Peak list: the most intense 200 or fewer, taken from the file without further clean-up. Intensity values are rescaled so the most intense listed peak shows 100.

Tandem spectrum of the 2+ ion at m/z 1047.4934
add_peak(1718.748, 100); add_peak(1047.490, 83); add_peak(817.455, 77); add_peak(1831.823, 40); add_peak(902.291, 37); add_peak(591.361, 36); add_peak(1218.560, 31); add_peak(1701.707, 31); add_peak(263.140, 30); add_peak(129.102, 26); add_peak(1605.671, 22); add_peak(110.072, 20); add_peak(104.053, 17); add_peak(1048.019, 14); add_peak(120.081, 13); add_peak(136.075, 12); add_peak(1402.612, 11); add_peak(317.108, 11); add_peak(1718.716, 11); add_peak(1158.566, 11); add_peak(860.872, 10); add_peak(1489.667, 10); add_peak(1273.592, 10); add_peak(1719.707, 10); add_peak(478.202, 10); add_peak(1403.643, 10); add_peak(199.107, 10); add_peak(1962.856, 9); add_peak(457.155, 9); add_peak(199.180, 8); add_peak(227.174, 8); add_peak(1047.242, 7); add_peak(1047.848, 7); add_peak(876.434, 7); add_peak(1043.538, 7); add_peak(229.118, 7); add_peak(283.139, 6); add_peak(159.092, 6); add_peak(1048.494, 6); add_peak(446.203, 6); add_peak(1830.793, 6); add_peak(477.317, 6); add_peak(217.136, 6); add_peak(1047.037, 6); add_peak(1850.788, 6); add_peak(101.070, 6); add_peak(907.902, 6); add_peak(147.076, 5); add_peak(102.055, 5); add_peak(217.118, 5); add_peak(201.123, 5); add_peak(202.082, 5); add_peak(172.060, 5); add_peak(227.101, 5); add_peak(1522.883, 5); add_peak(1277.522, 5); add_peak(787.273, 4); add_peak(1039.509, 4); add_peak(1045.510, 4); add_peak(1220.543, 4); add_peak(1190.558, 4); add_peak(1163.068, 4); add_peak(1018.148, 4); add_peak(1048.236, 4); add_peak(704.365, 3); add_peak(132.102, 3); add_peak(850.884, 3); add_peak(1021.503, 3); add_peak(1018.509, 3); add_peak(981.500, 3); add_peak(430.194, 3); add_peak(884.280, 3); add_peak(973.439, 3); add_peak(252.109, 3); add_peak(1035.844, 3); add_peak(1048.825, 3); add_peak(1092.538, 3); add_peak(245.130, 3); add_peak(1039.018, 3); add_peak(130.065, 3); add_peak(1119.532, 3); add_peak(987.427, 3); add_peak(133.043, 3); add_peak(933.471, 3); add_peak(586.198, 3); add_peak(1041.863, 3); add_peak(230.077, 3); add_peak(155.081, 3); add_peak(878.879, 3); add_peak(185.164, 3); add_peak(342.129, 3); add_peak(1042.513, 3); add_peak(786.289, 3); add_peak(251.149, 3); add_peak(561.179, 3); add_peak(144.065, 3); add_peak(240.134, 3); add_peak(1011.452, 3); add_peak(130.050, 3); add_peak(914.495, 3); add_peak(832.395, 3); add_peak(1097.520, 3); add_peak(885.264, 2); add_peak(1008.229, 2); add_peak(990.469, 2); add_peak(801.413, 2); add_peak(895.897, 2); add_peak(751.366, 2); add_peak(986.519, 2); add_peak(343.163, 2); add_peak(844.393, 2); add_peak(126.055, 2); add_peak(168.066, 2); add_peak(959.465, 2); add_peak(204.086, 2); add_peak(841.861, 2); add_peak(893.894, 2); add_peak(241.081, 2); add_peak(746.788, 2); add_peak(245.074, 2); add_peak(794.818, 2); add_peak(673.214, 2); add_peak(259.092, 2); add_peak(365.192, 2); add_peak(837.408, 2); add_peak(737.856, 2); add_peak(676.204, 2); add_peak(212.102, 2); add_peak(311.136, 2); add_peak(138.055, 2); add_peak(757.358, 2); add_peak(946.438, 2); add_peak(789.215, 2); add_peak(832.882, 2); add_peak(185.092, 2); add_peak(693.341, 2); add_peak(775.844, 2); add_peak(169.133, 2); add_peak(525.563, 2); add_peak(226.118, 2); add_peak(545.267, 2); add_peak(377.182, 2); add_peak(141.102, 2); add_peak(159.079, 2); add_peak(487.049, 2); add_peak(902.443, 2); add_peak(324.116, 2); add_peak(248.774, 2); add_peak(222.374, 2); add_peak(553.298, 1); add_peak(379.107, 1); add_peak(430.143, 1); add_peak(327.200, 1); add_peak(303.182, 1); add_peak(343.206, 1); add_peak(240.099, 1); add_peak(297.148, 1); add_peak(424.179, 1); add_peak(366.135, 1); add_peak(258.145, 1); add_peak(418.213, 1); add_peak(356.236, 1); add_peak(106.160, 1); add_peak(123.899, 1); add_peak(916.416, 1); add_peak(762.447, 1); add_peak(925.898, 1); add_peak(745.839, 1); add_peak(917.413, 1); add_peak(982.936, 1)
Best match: LIIHNPEPEDDESNDLML (prob. 0.99)
Share of listed intensity explained: 49%
Cleavages seen: 13 of 17
Source protein: Kallikrein 1-related peptidase b11 (Klk1b11, P15946)
Location: 106-123
Organism: Mus musculus
Observed mass: 2092.972 Da
Order taken from the database: I3-H4, P6-E7, N14-D15
Fragment assignments: imm. E = 102.055, imm. M = 104.053, imm. H = 110.072, y1 = 132.102, internal-PE-CO = 199.107, a2 = 199.180, internal-DL-CO = 201.123, internal-SN = 202.082, internal-NP = 212.102, internal-PE = 227.101, b2 = 227.174, internal-DL = 229.118, internal-ND = 230.077, internal-ED = 245.074, y2-H2O = 245.130, internal-IH = 251.149, internal-HN = 252.109, y2 = 263.140, internal-SND = 317.108, internal-PED-H2O = 324.116, internal-PED = 342.129, internal-IHN = 365.192, internal-SNDL = 430.194, internal-PEDD = 457.155, b4 = 477.317, internal-HNPE = 478.202, internal-PEDDE = 586.198, b5 = 591.361, b7 = 817.455, b15-H2O^2 = 850.884, b16-NH3^2 = 907.902, b8 = 914.495, b16^2 = 916.416, y16-NH3^2 = 925.898, b17-NH3^2 = 973.439, b9 = 1043.538, b10 = 1158.566, b11 = 1273.592, y11 = 1277.522, b12 = 1402.612, b13 = 1489.667, b15-NH3 = 1701.707, b15 = 1718.748, b16 = 1831.823, y16-NH3 = 1850.788, b17 = 1962.856

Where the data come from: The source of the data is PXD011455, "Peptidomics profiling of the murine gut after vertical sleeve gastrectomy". This one is from Mus musculus. The study asks whether raised plasma GLP-1 and PYY after bariatric surgery come from changes in gut hormone production. Peptides were profiled in stomach, intestinal regions and pancreas of mice after vertical sleeve gastrectomy or sham surgery. Sample conditions: extract: 80% acetonitrile supernatant, HLB solid phase extraction, reduced and alkylated peptides. A protease was not used on the sample before the peptides were measured. Instrument of acquisition: Q Exactive.